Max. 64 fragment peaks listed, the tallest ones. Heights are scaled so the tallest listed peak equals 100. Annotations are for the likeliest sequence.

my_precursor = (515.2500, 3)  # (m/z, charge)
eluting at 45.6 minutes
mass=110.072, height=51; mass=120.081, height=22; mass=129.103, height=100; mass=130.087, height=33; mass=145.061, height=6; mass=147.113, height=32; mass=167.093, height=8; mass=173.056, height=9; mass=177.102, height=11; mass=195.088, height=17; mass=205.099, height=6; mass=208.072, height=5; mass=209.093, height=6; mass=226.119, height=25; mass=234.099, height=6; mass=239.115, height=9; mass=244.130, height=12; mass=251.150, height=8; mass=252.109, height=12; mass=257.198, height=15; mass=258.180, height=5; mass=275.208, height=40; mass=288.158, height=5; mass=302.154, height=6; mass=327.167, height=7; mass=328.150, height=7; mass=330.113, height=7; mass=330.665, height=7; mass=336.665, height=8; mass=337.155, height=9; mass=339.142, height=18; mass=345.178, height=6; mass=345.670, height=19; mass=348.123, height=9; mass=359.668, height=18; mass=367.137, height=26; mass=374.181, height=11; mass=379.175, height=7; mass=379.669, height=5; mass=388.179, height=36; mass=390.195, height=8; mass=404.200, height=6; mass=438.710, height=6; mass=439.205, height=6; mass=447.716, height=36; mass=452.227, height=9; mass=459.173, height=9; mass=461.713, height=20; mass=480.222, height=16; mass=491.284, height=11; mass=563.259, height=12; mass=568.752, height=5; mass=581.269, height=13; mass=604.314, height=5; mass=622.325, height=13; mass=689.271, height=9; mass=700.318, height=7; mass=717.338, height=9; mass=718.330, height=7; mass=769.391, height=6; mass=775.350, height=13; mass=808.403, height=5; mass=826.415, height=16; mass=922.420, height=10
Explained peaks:
* 147.11 = y1
* 275.21 = y2
* 491.28 = y4
* 622.33 = y5
* 769.39 = y6
* 826.42 = y7
* 173.06 = b2
* 367.14 = b4
* 480.22 = b5
* 581.27 = b6
* 718.33 = b7
* 359.67 = b7²⁺
* 775.35 = b8
* 388.18 = b8²⁺
* 922.42 = b9
* 461.71 = b9²⁺
* 129.10 = y1-H2O
* 130.09 = y1-NH3
* 257.20 = y2-H2O
* 258.18 = y2-NH3
* 604.31 = y5-H2O
* 808.40 = y7-H2O
* 563.26 = b6-H2O
* 700.32 = b7-H2O
* 379.18 = b8-H2O²⁺
* 568.75 = b11-H2O²⁺
* 145.06 = a2
* 339.14 = a4
* 452.23 = a5
* 167.09 = GH-CO internal
* 177.10 = GF-CO internal
* 195.09 = GH internal
* 205.10 = GF internal
* 239.12 = TH internal
* 244.13 = DK internal
* 251.15 = HL internal
* 252.11 = GGH internal
* 327.17 = TDK-H2O internal
* 330.11 = MTD-H2O internal
* 345.18 = TDK internal
* 348.12 = MTD internal
* 110.07 = imm(H)
* 120.08 = imm(F)
Peptide candidates: {"DGGHLTHGFMTDKK": 0.99}
Error: +2.1 ppm; Source protein: Serine hydroxymethyltransferase, cytosolic (SHMT1, P34896); Organism: Homo sapiens; Neutral mass: 1542.728 Da; Residues the ladder does not order: D1-G2, G3-H4, T11-D12

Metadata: The sample analysed here came from Homo sapiens. How were the ions fragmented? By HCD.